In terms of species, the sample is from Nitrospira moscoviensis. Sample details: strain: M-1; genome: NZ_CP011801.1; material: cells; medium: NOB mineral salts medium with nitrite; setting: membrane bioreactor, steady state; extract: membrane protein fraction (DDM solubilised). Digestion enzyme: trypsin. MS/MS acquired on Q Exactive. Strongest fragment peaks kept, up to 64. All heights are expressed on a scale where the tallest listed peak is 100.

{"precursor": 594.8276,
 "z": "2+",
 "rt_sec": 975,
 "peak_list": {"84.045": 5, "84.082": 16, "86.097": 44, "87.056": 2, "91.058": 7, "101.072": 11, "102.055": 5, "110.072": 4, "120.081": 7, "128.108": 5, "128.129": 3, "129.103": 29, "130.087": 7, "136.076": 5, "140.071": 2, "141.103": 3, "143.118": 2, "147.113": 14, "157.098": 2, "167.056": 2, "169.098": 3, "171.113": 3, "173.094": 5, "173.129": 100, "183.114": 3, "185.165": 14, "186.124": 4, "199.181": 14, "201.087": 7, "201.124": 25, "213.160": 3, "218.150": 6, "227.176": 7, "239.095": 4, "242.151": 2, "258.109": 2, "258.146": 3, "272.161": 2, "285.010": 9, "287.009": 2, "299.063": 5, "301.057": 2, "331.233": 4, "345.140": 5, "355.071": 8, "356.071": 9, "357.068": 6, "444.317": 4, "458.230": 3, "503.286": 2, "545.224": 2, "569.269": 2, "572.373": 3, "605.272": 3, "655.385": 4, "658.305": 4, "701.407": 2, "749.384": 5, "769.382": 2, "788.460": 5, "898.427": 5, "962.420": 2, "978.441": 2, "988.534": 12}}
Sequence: TVAESEQLLAK
Estimated probability: 99%
Molecular formula: C51H89N13O19; Calculated mass: 1187.6398 Da; Precursor mass error: +0.7 ppm; Intensity explained: 69%; Backbone bonds with an ion: 8 of 10; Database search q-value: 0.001; Protein's organism: Nitrospira moscoviensis; Observed mass: 1187.641 Da
Peak identities:
| m/z | ion |
|---|---|
| 173.129 | a2 |
| 86.097 | immonium L/I |
| 129.103 | y1-H2O |
| 201.124 | b2 |
| 84.082 | immonium K-NH3 |
| 147.113 | y1 |
| 199.181 | internal-LL-CO |
| 988.534 | y9 |
| 101.072 | immonium Q |
| 130.087 | y1-NH3 |
| 201.087 | internal-AE |
| 227.176 | internal-LL |
| 218.150 | y2 |
| 84.045 | immonium E-H2O |
| 788.460 | y7 |
| 173.094 | internal-AE-CO |
| 102.055 | immonium E |
| 345.140 | internal-SEQ |
| 331.233 | y3 |
| 444.317 | y4 |
| 183.114 | b2-H2O |
| 572.373 | y5 |
| 171.113 | internal-VA |
| 272.161 | b3 |
| 258.109 | internal-EQ |
| 143.118 | internal-VA-CO |
| 242.151 | internal-QL |